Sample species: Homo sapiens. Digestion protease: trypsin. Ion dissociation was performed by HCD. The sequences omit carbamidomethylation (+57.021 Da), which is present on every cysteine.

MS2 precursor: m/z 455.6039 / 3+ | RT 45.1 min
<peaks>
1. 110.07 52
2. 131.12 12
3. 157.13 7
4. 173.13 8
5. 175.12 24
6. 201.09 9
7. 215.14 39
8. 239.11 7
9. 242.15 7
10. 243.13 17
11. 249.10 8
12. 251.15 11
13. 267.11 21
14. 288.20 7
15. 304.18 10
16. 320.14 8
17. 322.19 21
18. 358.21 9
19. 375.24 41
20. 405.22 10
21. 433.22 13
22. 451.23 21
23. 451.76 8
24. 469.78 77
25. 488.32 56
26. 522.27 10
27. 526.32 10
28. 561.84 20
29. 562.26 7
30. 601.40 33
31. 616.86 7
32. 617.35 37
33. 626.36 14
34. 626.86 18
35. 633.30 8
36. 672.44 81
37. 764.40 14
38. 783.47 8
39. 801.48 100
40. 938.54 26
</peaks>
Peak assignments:
m/z 110.07: immonium H
m/z 175.12: y(1)+
m/z 201.09: Q[+0.9840]A internal
m/z 215.14: a(2)+
m/z 239.11: HE-CO internal
m/z 243.13: b(2)+
m/z 249.10: HE-H2O internal
m/z 251.15: LH internal
m/z 267.11: HE internal
m/z 288.20: y(2)+
m/z 322.19: ALH internal
m/z 358.21: y(3)-NH3+
m/z 375.24: y(3)+
m/z 451.23: Q[+0.9840]ALH internal
m/z 469.78: y(8)++
m/z 488.32: y(4)+
m/z 526.32: y(9)++
m/z 561.84: y(10)++
m/z 601.40: y(5)+
m/z 617.35: y(11)-H2O++
m/z 626.36: y(11)++
m/z 626.86: y(11)++ isotope
m/z 672.44: y(6)+
m/z 764.40: b(7)+
m/z 783.47: y(7)-H2O+
m/z 801.48: y(7)+
m/z 938.54: y(8)+
Proposed peptide: LQ[+0.9840]ALHEAILSIR
Reliability: very strong, 99%
Calculated monoisotopic mass: 1363.7824 Da
Precursor error: +5.5 ppm
Intensity explained: 87%
Backbone bonds with an ion: 11 of 11
From protein: Oxysterol-binding protein-related protein 5 (OSBPL5, Q9H0X9)
Residues: 815-826
Observed mass: 1363.790 Da
Residues the ladder does not order: none